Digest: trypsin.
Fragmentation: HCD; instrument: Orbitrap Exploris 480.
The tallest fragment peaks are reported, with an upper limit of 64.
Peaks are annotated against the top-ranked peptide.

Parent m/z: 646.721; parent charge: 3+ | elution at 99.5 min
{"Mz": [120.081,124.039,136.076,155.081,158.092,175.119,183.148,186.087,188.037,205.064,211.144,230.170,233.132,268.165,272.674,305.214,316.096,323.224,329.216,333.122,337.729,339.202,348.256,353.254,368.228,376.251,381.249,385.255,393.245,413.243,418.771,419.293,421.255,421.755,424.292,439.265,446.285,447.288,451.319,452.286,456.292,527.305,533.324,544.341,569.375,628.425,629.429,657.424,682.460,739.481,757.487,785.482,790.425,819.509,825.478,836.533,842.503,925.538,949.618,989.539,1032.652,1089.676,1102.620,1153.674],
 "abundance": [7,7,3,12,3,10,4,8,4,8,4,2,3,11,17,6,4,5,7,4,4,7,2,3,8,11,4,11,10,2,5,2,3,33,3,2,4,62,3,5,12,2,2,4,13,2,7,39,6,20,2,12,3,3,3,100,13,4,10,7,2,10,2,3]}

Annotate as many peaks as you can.
ion	m/z
PG internal	155.081
y1-NH3	158.092
y1	175.119
PL-CO internal	183.148
QG internal	186.087
GM[Oxidation] internal	205.064
PL internal	211.144
LPG internal	268.165
tag ion	305.214
QGM[Oxidation] internal	333.122
PLQ internal	339.202
a1	348.256
y3-NH3	368.228
b1	376.251
LPGL internal	381.249
y3	385.255
y8++	418.771
a2	419.293
y4-NH3	439.265
b2	447.288
PGLLA internal	452.286
y4	456.292
b3	544.341
y5	569.375
a4	629.429
b4	657.424
y6	682.460
y7	739.481
a5	757.487
b5	785.482
y8-NH3	819.509
b6-NH3	825.478
y8	836.533
b6	842.503
b7-CH4SO	925.538
y9	949.618
b7	989.539
y10-CH4SO	1032.652
y11-CH4SO	1089.676
b8	1102.620
y11	1153.674

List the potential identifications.
[TMTpro]-AAPLQGM[Oxidation]LPGLLAPLR (99%)

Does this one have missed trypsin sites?
None present.